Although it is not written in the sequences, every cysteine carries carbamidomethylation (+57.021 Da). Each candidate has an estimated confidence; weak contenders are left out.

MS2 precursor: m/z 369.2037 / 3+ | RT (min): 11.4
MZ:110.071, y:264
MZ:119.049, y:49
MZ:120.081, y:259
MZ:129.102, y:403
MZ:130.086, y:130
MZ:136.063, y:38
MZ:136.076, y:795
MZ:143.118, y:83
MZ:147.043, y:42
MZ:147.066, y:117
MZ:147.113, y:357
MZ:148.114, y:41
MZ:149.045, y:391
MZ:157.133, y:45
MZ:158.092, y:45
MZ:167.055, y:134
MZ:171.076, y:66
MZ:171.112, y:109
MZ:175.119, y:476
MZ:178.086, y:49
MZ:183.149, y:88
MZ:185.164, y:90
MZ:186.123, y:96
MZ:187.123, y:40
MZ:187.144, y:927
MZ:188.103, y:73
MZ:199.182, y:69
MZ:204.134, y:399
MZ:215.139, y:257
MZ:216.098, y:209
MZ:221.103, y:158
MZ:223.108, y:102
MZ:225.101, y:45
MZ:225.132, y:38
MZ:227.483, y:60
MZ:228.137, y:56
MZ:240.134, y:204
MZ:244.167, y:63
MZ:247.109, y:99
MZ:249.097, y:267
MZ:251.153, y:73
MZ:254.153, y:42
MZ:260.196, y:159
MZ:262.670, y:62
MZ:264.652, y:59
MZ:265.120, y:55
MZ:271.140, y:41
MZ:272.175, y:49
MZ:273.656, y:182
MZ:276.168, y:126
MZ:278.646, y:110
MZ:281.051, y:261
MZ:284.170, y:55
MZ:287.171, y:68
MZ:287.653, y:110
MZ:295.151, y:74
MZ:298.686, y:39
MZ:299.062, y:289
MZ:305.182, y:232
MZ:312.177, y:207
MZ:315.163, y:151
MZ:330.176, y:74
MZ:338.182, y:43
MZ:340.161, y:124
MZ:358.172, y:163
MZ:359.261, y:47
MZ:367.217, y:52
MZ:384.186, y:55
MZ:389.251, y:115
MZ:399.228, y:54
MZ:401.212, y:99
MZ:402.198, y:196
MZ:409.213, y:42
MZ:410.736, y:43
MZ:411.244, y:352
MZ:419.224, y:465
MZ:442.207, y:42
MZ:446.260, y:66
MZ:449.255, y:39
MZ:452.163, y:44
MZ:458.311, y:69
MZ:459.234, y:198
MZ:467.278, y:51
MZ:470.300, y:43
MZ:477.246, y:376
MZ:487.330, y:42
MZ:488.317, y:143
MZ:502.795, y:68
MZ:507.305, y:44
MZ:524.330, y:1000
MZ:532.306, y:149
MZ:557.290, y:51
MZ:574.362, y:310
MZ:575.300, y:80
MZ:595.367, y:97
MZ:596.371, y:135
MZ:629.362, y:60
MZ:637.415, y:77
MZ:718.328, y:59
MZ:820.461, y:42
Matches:
1. FKGGSPLNTGK (99%)
Chemical formula: C49H80N14O15
Error: -3.1 ppm
Matched intensity: 27%
Bond coverage: 7 of 10
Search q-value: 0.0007
Observed mass: 1104.589 Da
Order not fixed by the main ion series: F1-K2, G3-S5
Ions assigned:
immonium F 120.08
y1-H2O 129.10
y1-NH3 130.09
y1 147.11
y1 iso1 148.11
b3-H2O++ 158.09
y2-H2O 186.12
y2 204.13
b2 276.17
b6-H2O++ 278.65
y3-H2O 287.17
b6++ 287.65
y3 305.18
internal-KGGS 330.18
b8++ 401.21
y4-NH3 402.20
y4 419.22
b5-H2O 459.23
b5 477.25
y5 532.31
y6 629.36

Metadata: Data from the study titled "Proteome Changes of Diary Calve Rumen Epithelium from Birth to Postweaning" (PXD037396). The analysed material came from Bos taurus. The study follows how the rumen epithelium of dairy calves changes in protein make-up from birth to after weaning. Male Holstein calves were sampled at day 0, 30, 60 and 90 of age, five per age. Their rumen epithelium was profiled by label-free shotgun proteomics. Sample details: strain: Holstein; material: rumen epithelium. Digestion of the proteins employed trypsin. The instrument was Q Exactive HF, and the fragmentation method was HCD.